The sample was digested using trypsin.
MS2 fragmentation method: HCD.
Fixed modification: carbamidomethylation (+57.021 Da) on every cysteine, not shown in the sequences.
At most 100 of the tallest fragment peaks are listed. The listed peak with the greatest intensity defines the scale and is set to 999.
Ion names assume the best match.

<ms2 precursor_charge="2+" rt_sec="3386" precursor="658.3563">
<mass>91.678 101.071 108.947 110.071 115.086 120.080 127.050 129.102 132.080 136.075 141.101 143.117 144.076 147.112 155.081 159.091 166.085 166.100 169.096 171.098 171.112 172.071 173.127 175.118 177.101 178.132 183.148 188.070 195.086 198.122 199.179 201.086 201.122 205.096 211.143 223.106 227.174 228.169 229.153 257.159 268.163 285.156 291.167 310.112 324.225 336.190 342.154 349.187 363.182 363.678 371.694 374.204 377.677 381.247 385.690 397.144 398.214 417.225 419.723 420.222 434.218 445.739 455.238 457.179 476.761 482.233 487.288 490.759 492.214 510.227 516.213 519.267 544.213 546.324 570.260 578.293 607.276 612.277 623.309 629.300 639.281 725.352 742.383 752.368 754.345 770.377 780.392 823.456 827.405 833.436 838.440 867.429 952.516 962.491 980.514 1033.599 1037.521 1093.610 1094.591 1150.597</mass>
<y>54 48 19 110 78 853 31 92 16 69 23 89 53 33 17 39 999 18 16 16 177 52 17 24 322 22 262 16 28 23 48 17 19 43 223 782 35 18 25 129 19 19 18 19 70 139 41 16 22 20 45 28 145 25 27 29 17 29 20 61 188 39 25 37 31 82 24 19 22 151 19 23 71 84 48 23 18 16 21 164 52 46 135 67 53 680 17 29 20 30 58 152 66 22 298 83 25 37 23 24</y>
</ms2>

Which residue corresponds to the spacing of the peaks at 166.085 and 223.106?
Here the gap is 57.021, a match for glycine (G) with its residue mass of 57.021.

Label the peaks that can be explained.
110.071 imm H; 120.080 imm F; 143.117 internal-LG-CO; 166.085 y1; 171.112 internal-LG; 173.127 a2; 183.148 internal-IP-CO; 195.086 internal-GH; 199.179 internal-IL-CO; 201.122 b2; 205.096 y2-H2O; 211.143 internal-IP; 223.106 y2; 227.174 internal-IL; 310.112 internal-DGH; 324.225 internal-IPI; 336.190 y3; 342.154 internal-GHF; 381.247 internal-PILG; 385.690 b7++; 397.144 internal-SDGH; 398.214 internal-HFI; 434.218 b8++; 455.238 internal-GHFI; 457.179 internal-DGHF; 482.233 a5; 490.759 b9++; 492.214 b5-H2O; 510.227 b5; 546.324 y5; 639.281 b6-H2O; 742.383 a7; 752.368 b7-H2O; 770.377 b7; 867.429 b8; 952.516 a9; 980.514 b9

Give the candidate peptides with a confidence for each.
LSDGHFIPILGF - high

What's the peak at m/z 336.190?
The peak at m/z 336.190 is y3: the last 3 residues (LGF), charge 1+.

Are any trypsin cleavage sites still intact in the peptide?
Missed sites: 0.

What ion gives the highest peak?
The peak at m/z 166.085 belongs to y1, i.e. the last residue (F), charge 1+.